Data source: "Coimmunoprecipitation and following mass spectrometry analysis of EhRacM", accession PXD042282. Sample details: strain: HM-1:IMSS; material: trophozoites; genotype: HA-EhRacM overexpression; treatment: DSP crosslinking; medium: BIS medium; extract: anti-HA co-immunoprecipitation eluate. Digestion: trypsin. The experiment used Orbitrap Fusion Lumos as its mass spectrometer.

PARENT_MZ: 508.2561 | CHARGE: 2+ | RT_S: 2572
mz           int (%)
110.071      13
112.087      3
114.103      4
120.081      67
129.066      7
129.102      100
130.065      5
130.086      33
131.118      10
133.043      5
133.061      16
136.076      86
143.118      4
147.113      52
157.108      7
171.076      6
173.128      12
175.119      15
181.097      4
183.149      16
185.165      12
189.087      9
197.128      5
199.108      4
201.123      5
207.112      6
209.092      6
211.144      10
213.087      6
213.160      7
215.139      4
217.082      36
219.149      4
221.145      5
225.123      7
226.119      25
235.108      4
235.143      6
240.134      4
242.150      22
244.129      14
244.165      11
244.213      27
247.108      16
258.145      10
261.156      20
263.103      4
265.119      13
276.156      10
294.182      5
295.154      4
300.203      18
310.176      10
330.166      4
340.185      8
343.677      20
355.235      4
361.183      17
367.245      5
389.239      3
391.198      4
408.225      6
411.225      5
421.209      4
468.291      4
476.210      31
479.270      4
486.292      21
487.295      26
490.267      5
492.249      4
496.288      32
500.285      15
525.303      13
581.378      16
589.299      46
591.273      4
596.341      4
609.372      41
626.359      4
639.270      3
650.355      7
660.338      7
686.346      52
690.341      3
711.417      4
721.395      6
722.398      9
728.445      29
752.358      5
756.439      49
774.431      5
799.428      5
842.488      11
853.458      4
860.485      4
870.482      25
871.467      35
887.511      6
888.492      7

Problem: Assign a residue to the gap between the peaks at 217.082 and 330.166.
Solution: Gap: 113.084 | Match: leucine or isoleucine (L/I) | Residue mass: 113.084

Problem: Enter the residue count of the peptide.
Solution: The peptide is 9 residues long.

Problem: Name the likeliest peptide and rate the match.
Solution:
#1 TDLPLN(deam)GER [99%]

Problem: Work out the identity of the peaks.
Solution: {"y1 +R": 175.12, "y3 +GE": 361.18, "y4 +N(deam)": 476.21, "y5 +L": 589.30, "y5++": 295.15, "y6 +P": 686.35, "y6++": 343.68, "y7 +L": 799.43, "b2 +TD": 217.08, "b3 +L": 330.17, "y1-H2O": 157.11, "a2": 189.09, "immonium R-NH3": 112.09}